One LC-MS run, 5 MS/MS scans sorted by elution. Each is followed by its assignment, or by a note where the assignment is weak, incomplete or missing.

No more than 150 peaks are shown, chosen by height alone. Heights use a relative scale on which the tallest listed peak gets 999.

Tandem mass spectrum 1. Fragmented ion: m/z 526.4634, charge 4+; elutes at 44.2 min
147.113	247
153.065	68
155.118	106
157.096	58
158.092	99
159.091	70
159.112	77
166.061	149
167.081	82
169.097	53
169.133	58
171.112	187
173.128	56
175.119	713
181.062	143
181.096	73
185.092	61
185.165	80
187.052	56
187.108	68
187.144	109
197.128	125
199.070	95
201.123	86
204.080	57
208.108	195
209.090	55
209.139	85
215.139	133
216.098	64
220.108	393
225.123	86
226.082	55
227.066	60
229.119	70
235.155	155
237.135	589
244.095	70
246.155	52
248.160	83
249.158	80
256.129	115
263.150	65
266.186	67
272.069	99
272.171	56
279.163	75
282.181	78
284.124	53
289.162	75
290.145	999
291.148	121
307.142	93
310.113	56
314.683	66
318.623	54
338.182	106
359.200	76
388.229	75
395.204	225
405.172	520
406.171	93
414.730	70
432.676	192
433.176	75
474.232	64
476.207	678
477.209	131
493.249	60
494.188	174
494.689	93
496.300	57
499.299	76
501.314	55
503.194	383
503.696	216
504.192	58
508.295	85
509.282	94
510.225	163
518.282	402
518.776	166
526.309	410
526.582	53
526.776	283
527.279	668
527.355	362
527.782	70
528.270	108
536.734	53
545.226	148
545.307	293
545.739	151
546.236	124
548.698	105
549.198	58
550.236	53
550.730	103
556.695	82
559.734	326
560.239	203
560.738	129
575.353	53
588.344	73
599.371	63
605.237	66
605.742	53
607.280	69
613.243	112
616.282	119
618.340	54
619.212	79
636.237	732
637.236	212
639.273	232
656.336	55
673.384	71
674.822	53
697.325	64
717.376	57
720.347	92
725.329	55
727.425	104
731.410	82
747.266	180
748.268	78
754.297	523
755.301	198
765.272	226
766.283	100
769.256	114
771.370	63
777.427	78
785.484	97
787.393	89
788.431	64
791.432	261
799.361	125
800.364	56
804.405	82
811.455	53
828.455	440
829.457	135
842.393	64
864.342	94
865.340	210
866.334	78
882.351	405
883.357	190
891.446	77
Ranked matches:
#1 VHTEC[Carbamidomethyl]C[Carbamidomethyl]H[Oxidation]GDLLEC[Carbamidomethyl]ADDR | 65%
Peak assignments: y2 at 290.145, y5 at 636.237, y1 at 175.119, y4 at 476.207, b2 at 237.135, y3 at 405.172, y6 at 765.272, y5 M+1 at 637.236, y6-H2O at 747.266, y9-NH3^2+ at 545.226, y4 M+1 at 477.209, y2 M+1 at 291.148, b10^2+ at 613.243, b3 at 338.182, y1-NH3 at 158.092, y3 M+1 at 406.171, a2 at 209.139, b9^2+ at 556.695, y5-NH3 at 619.212, y6-H2O M+1 at 748.268, b15^3+ at 605.237, y5-NH3^2+ at 310.113, y5^2+ at 318.623

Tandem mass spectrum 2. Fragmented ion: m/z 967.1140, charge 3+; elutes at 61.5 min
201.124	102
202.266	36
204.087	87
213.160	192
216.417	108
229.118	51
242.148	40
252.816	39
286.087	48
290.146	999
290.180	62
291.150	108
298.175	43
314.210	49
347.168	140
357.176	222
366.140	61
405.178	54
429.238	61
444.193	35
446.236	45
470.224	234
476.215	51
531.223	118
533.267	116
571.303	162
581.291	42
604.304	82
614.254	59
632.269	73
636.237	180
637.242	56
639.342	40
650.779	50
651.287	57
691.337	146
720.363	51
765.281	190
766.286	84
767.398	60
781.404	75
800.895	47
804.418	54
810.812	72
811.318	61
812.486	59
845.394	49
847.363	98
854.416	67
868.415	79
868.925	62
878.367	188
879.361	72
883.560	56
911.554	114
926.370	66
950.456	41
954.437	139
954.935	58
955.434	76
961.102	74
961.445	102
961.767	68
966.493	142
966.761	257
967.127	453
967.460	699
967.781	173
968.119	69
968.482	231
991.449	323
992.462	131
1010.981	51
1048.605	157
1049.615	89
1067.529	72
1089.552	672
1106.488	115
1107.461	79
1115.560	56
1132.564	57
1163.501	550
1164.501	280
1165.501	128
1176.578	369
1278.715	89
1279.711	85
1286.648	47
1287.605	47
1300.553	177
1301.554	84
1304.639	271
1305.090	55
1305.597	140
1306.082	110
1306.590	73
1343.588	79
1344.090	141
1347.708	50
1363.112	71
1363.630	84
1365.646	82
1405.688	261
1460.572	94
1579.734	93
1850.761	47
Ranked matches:
#1 LVTDLTK[Trimethyl]VHTEC[Carbamidomethyl]C[Carbamidomethyl]HGDLLEC[Carbamidomethyl]ADDR | 80%
Peak assignments: y2 at 290.146, y10 at 1163.501, y8 at 991.449, y10 M+1 at 1164.501, b2 at 213.160, y6 at 765.281, y7 at 878.367, y5 at 636.237, y11 at 1300.553, b22^2+ at 1305.597, y10 M+2 at 1165.501, y9 at 1106.488, y2 M+1 at 291.150, precursor-H2O^3+ M+1 at 961.445, y12 at 1460.572, y11 M+1 at 1301.554, y6 M+1 at 766.286, precursor-H2O^3+ at 961.102, y13^2+ at 810.812, b23^2+ at 1363.112, y13^2+ M+1 at 811.318, b4 at 429.238, b19^2+ at 1132.564, y5 M+1 at 637.242, y3 at 405.178, y4 at 476.215, y11^2+ at 650.779, b3 at 314.210

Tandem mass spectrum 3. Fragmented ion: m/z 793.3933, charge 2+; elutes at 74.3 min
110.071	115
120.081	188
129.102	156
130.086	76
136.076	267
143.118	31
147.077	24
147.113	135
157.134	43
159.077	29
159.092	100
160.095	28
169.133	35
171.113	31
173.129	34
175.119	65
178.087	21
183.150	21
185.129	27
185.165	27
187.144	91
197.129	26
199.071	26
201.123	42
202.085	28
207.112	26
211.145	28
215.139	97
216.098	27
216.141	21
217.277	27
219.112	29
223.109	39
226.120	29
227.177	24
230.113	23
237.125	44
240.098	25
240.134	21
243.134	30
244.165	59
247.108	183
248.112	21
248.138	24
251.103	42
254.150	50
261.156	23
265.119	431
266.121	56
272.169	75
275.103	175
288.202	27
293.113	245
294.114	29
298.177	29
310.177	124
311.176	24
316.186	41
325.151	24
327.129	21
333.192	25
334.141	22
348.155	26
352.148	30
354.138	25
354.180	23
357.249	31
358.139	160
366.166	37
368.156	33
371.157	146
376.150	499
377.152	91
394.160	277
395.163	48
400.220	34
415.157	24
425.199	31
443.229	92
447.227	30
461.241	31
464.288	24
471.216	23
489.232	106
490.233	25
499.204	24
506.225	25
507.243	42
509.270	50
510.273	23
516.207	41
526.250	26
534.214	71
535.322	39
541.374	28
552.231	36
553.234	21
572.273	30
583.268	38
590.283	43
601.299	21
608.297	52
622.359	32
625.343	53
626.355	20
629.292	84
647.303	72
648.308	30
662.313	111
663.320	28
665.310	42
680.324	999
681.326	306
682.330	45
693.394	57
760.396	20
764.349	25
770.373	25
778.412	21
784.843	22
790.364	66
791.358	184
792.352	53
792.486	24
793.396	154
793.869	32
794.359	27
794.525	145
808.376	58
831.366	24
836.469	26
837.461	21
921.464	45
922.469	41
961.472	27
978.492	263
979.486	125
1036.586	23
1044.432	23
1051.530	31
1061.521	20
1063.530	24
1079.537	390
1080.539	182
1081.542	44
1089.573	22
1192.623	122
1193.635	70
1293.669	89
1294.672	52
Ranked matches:
#1 [Acetyl]-SYTITGLQPGTDYK | 90%
Mass error: +3.1 ppm
Matched intensity: 66%
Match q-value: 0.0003
Protein match: Fibronectin (FN1, P02751)
Peak assignments: y6 at 680.324, b3-H2O at 376.150, a2 at 265.119, y10 at 1079.537, y6 M+1 at 681.326, b3 at 394.160, Imm-Y at 136.076, y9 at 978.492, b2 at 293.113, y7-NH3 at 791.358, y10 M+1 at 1080.539, b2-H2O at 275.103, y1-H2O at 129.102, precursor^2+ at 793.396, internal-PGTD at 371.157, y1 at 147.113, y2 at 310.177, y11 at 1192.623, y6-H2O at 662.313, b4-H2O at 489.232, internal-TI at 215.139, b3-H2O M+1 at 377.152, internal-TI-CO at 187.144, y12 at 1293.669, y1-NH3 at 130.086, b6-H2O at 647.303, y11 M+1 at 1193.635, y7-H2O at 790.364, y7 at 808.376, a2 M+1 at 266.121, y12 M+1 at 1294.672, b5 at 608.297, b3 M+1 at 395.163, y8 at 921.464, y6 M+2 at 682.330, y10 M+2 at 1081.542, b5-H2O at 590.283, b6 at 665.310, b4 at 507.243, internal-TIT at 316.186, y8 M+1 at 922.469, y5 at 583.268, a3 at 366.166, internal-TGLQ at 400.220, y3 at 425.199, internal-GL at 171.113, y8^2+ at 461.241, internal-GL-CO at 143.118, b6-H2O M+1 at 648.308, internal-TIT-H2O at 298.177, internal-QP at 226.120, b2 M+1 at 294.114, internal-TG at 159.077, y6-H2O M+1 at 663.320, y9-NH3 at 961.472, y4 at 526.250, internal-TI-H2O at 197.129, b4-H2O M+1 at 490.233, b7 at 778.412, internal-TI M+1 at 216.141, y10-H2O at 1061.521, b7-H2O at 760.396

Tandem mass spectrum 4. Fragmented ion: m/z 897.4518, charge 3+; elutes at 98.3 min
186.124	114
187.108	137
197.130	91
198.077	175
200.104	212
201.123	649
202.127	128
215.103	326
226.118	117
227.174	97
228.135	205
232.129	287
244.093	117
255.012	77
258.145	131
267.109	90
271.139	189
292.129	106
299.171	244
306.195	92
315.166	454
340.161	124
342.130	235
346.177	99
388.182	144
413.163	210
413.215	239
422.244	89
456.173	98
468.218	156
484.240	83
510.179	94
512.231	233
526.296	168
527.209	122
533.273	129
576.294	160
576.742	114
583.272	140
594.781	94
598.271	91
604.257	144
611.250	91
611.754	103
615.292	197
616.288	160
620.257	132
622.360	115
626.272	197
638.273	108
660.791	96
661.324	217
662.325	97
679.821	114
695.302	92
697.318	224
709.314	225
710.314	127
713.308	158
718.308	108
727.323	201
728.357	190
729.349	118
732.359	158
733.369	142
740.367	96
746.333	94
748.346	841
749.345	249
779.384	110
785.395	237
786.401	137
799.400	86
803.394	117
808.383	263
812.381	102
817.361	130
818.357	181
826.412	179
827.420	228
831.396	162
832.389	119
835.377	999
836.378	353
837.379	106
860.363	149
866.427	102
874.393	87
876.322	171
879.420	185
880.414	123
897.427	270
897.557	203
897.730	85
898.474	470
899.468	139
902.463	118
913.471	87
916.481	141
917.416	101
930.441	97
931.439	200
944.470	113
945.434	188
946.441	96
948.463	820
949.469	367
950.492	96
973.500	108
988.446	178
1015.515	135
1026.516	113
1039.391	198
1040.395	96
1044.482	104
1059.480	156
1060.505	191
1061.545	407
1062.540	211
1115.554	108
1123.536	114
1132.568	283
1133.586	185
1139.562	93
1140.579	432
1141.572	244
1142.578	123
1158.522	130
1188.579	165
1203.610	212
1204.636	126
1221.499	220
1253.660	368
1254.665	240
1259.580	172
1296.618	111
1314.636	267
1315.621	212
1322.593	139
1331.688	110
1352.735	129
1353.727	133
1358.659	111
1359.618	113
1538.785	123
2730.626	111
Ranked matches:
#1 SINPDEAVAYGAAVQAAILMGDK[Acetyl]SEK | 30%
#2 SINPDEAVAYGAAVQAAILMGDKSEK[Acetyl] | 10%
Peak assignments (best match): b2 at 201.123, b3 at 315.166, b8-H2O at 808.383, b7-H2O at 709.314, b7 at 727.323, y8-H2O at 931.439, b10 at 1060.505, b9-H2O at 879.420, y10 at 1133.586, y7-H2O at 818.357, b13 at 1259.580, y23^2+ at 1188.579, y2-H2O at 258.145, b2 M+1 at 202.127, b7-H2O M+1 at 710.314, y11 at 1204.636, b14 at 1358.659, b6-H2O at 638.273, y19-H2O^2+ at 973.500, y10-H2O at 1115.554

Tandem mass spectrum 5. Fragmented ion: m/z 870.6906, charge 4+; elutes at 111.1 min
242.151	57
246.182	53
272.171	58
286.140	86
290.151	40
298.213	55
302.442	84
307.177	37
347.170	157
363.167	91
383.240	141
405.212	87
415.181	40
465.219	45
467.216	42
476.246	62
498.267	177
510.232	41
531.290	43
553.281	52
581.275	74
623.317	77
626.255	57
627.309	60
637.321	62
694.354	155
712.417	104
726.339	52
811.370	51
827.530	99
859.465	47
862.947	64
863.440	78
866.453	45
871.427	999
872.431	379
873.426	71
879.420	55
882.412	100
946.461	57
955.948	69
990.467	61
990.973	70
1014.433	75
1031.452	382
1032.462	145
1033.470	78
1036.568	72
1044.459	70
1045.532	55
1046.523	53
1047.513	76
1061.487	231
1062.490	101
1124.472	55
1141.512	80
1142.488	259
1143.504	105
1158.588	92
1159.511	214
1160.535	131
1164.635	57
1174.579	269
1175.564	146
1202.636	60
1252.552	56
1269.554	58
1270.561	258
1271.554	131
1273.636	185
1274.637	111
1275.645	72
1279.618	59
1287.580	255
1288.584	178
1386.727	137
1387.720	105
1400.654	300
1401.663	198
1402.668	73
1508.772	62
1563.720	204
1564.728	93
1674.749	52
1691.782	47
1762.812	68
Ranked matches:
#1 DLGEENFK[Carbamidomethyl]ALVLIAFAQYLQQC[Carbamidomethyl]PFEDHVK | 60%
#2 DLGEE[Carbamidomethyl]NFKALVLIAFAQYLQQC[Carbamidomethyl]PFEDHVK | 10%
Peak assignments (best match): y8 at 1031.452, y11 at 1400.654, b10 at 1174.579, y9-NH3 at 1142.488, y10-NH3 at 1270.561, y10 at 1287.580, b9 at 1061.487, y9 at 1159.511, y12 at 1563.720, y11 M+1 at 1401.663, b11 at 1273.636, y10 M+1 at 1288.584, y4 at 498.267, internal-FAQ at 347.170, y8 M+1 at 1032.462, y3 at 383.240, b12 at 1386.727, y10-NH3 M+1 at 1271.554, b11 M+1 at 1274.637, b12 M+1 at 1387.720, b9 M+1 at 1062.490, y12 M+1 at 1564.728, internal-AQY at 363.167, internal-QYL at 405.212, b3 at 286.140, y9-H2O at 1141.512, y8 M+2 at 1033.470, y17^2+ at 1047.513, y8-NH3 at 1014.433, y11 M+2 at 1402.668, b11 M+2 at 1275.645, b9-NH3 at 1044.459, y14 at 1762.812, b11^2+ at 637.321, internal-AQYL at 476.246, b8 at 990.467, y5 at 627.309, y10-H2O at 1269.554, internal-PFEDH at 626.255, internal-LQ at 242.151, y15-H2O^2+ at 946.461, internal-LIA at 298.213, y2 at 246.182, y13-NH3 at 1674.749, y13 at 1691.782, b15^2+ at 859.465, internal-FAQY at 510.232, internal-AFA at 290.151, b4 at 415.181

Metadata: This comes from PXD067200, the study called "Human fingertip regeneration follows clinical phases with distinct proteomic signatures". The analysed material came from Homo sapiens. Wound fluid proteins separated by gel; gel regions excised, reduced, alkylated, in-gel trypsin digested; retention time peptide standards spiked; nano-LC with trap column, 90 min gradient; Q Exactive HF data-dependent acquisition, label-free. Digestion was done with trypsin. The instrument used was Q Exactive HF.